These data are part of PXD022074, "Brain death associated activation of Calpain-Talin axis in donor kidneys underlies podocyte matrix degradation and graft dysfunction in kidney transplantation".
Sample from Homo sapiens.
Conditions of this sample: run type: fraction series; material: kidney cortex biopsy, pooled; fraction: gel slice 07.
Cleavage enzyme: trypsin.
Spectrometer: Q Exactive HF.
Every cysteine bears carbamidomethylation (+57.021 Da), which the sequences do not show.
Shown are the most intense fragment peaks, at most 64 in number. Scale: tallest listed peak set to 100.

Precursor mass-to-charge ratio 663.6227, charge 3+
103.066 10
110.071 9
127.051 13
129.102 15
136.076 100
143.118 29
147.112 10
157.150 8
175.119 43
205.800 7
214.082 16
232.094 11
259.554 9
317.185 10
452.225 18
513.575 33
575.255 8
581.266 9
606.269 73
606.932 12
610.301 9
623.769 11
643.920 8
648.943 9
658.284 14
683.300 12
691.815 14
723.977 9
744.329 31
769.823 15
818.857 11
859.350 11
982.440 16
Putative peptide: GDYDRFYGRDYEYNR
Confidence: very likely
Error: +0.7 ppm | Share of listed intensity explained: 53% | Protein match: Heterogeneous nuclear ribonucleoprotein U-like protein 2 (HNRNPUL2, Q1KMD3) | Residues whose order the peaks leave open: G1-D2, Y3-R5, F6-R9, Y13-N14
Interpreted peaks:
imm(Y): 136.08
y1: 175.12
y3: 452.23
y4: 581.27
y13+++: 606.27
y10-NH3++: 683.30
y10++: 691.82
y5: 744.33
y12-NH3++: 818.86
y6: 859.35